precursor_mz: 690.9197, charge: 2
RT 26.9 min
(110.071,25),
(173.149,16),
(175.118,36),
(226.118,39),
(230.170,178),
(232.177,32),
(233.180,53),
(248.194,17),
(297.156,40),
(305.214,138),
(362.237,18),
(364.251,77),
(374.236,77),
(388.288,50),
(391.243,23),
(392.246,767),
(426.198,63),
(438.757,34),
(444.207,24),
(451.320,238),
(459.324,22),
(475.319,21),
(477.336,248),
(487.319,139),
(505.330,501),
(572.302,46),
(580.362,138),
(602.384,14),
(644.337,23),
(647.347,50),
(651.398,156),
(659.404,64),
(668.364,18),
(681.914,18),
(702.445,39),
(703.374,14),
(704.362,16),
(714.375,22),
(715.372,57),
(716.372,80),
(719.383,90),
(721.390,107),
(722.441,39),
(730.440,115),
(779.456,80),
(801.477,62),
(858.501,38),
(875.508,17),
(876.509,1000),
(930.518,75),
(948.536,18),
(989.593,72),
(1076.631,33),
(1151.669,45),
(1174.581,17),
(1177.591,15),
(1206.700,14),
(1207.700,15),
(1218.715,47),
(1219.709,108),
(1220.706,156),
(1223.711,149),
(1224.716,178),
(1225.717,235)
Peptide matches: {"(tmtpro)-SIPGAAEK(tmtpro)": "confident, 99%"}
Elemental formula: C49[13C]14H107N11[15N]4O18
Error: -1.5 ppm
Bond coverage: 7 of 7
Protein: G2 and S phase-expressed protein 1 (GTSE1, Q9NYZ3)
Protein's organism: Homo sapiens
Stretches of unproven order: none
Marked peaks: 226.12 [internal PGA] | 297.16 [internal PGAA] | 305.21 [whole tag] | 364.25 [a_1] | 392.25 [b_1] | 426.20 [internal PGAAE] | 438.76 [y_6(2+)] | 451.32 [y_1] | 477.34 [a_2] | 487.32 [b_2-H2O] | 505.33 [b_2] | 580.36 [y_2] | 602.38 [b_3] | 651.40 [y_3] | 659.40 [b_4] | 681.91 [p-H2O(2+)] | 702.45 [a_5] | 722.44 [y_4] | 730.44 [b_5] | 779.46 [y_5] | 801.48 [b_6] | 858.50 [y_6-H2O] | 876.51 [y_6] | 930.52 [b_7] | 989.59 [y_7]

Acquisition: Derived from Homo sapiens. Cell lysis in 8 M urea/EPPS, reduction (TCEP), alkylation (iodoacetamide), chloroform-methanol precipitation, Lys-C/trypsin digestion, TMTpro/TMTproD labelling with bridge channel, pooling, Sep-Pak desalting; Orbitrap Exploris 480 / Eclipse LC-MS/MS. Conditions of this sample: material: cells. The digest was prepared with trypsin. The spectra were recorded with HCD fragmentation.